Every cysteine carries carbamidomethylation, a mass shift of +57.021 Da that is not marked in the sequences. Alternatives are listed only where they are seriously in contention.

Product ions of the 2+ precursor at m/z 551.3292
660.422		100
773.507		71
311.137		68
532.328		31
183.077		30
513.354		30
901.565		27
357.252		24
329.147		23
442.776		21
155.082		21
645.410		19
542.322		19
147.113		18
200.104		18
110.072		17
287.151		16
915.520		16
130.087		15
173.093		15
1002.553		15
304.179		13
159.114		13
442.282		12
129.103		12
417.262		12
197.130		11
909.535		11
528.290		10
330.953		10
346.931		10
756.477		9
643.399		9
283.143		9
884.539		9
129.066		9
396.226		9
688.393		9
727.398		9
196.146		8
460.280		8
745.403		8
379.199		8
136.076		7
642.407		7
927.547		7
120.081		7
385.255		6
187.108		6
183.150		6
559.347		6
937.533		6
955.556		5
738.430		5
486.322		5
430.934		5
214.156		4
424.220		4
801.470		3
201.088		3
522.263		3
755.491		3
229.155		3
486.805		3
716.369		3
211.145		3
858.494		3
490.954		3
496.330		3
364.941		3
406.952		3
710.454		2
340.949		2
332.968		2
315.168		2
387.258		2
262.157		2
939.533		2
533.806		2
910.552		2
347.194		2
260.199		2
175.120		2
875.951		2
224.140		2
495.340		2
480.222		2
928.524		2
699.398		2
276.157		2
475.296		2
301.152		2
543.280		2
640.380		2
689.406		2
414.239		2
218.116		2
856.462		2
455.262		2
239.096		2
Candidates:
  EAQIFRPLK (high, 99%)
Mods: none
Molecular formula: C51H84N14O13
Calculated monoisotopic mass: 1100.6342 Da
Precursor mass error: +8.7 ppm
Bonds covered: 8 of 8
Organism: Homo sapiens
Fragment matches: 120.081 -> Imm-F | 129.103 -> y1-18 | 130.087 -> y1-17 | 147.113 -> y1 | 173.093 -> a2 | 183.077 -> b2-18 | 183.150 -> int. PL-28 | 200.104 -> int. AQ | 201.088 -> b2 | 211.145 -> int. PL | 260.199 -> y2 | 301.152 -> a3 | 304.179 -> int. FR | 311.137 -> b3-18 | 329.147 -> b3 | 357.252 -> y3 | 387.258 -> y6^2 | 417.262 -> int. IFR | 424.220 -> b4-18 | 442.776 -> y7-17^2 | 486.805 -> y8^2 | 495.340 -> y4-18 | 496.330 -> y4-17 | 513.354 -> y4 | 542.322 -> prec-18^2 | 643.399 -> y5-17 | 660.422 -> y5 | 727.398 -> b6-18 | 745.403 -> b6 | 756.477 -> y6-17 | 773.507 -> y6 | 884.539 -> y7-17 | 901.565 -> y7 | 937.533 -> b8-18

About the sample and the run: The origin of the sample is Homo sapiens. The method of fragmentation was HCD.